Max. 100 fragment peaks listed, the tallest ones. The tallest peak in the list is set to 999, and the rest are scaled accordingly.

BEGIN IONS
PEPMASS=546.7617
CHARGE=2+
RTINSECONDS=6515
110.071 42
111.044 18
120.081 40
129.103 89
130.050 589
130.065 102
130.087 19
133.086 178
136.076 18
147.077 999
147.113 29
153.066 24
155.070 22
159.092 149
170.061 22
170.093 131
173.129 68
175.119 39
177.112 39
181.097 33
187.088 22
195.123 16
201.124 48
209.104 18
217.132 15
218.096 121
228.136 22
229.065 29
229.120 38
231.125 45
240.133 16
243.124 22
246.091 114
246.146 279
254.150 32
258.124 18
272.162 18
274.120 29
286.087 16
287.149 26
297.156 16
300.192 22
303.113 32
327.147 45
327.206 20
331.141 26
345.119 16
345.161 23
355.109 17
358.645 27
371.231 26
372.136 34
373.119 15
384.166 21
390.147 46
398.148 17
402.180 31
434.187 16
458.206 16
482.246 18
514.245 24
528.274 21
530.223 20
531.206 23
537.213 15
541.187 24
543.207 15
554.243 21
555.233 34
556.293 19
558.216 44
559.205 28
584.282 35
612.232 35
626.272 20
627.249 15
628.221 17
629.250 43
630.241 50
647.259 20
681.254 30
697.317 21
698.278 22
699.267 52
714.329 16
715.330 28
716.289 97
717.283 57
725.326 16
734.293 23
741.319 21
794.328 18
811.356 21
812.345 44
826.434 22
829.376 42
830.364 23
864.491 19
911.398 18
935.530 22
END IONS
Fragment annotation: {"147.077": "y1", "246.146": "y2", "246.091": "b2", "303.113": "b3", "390.147": "b4", "647.259": "b6", "734.293": "b7", "130.050": "y1-NH3", "228.136": "y2-H2O", "229.120": "y2-NH3", "229.065": "b2-NH3", "286.087": "b3-NH3", "372.136": "b4-H2O", "373.119": "b4-NH3", "558.216": "b5-H2O", "629.250": "b6-H2O", "630.241": "b6-NH3", "716.289": "b7-H2O", "829.376": "b8-H2O", "218.096": "a2", "173.129": "internal-SL-CO", "201.124": "internal-SL", "254.150": "internal-ASL-H2O", "258.124": "internal-WA", "272.162": "internal-ASL", "274.120": "internal-SW", "300.192": "internal-SLV", "331.141": "internal-GSW", "371.231": "internal-ASLV", "402.180": "internal-GSWA", "159.092": "immonium W"}
Interpretation: NMGSWASLVQ, confident
Monoisotopic mass: 1091.5070 Da
Share of listed intensity explained: 60%
From protein: Bromodomain-containing protein 4 (BRD4, O60885)
Protein's organism: Homo sapiens
Measured neutral mass: 1091.509 Da
Peptide ends: one end was not made by the enzyme

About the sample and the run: The sample under study is from Homo sapiens. The sample: strain: HEK293T; material: Myc-BRD4 immunoprecipitate gel band; genotype: overexpression of Myc-BRD4. Peptides were generated by digestion with trypsin. Instrument used: Orbitrap Fusion Lumos. Fragmentation used: HCD.